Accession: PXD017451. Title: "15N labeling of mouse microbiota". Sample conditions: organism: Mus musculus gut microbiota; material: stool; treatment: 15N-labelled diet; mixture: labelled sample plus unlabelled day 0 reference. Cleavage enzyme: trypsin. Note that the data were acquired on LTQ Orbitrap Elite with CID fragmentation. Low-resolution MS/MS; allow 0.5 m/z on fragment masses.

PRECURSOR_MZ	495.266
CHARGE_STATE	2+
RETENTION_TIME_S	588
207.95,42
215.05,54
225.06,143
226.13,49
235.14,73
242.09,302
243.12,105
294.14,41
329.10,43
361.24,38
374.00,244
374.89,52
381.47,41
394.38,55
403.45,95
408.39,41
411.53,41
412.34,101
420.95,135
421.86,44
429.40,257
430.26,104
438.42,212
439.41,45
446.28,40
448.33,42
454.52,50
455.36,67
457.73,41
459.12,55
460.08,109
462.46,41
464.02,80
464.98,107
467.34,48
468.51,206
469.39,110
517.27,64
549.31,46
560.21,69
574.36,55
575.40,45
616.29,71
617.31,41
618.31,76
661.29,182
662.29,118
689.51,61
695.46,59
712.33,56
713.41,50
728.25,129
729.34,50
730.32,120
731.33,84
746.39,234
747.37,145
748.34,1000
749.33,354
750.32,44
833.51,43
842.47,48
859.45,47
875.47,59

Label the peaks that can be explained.
* 560.21 = y5
* 661.29 = y6
* 748.34 = y7
* 242.09 = b2
* 329.10 = b3
* 616.29 = b6
* 730.32 = b7
* 859.45 = y8-NH3
* 225.06 = b2-NH3
* 712.33 = b7-H2O
* 749.33 = y7 13C

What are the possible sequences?
1. LQSTADNKL, secure

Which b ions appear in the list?
b2, b3, b6 and b7.

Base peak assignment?
You are looking at y7 at m/z 748.34, which corresponds to the last 7 residues (STADNKL), charge 1+.

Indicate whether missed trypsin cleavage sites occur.
1 in total, after K8.

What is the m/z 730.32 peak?
You are looking at b7 at m/z 730.32, which corresponds to the first 7 residues (LQSTADN), charge 1+.